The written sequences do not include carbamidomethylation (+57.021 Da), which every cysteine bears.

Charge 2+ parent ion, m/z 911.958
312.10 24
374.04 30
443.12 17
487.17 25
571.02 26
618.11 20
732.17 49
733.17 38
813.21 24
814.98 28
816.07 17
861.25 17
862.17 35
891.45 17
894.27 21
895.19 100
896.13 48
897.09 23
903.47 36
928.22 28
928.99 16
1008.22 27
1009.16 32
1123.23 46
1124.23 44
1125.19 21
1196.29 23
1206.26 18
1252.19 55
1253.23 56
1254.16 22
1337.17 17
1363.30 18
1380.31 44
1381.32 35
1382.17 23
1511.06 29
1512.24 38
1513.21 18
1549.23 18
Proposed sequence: TPLMQEDIYNMLVQK - almost certain, 99%
Modifications: none
Theoretical neutral mass: 1821.9005 Da
Explained intensity: 55%
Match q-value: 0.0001
Neutral mass: 1821.901 Da
Assigned peaks:
312.10 → b3
374.04 → y3
443.12 → b4
487.17 → y4
571.02 → b5
618.11 → y5
732.17 → y6
813.21 → y13 2+
814.98 → b7
816.07 → b7 isotope
861.25 → y14 2+
895.19 → y7
896.13 → y7 isotope
928.22 → b8
1008.22 → y8
1123.23 → y9
1252.19 → y10
1363.30 → y11-NH3
1380.31 → y11
1381.32 → y11 isotope

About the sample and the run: Proteins were cut into peptides with trypsin. The fragments were produced by CID. Fragment m/z values are accurate only to about 0.5.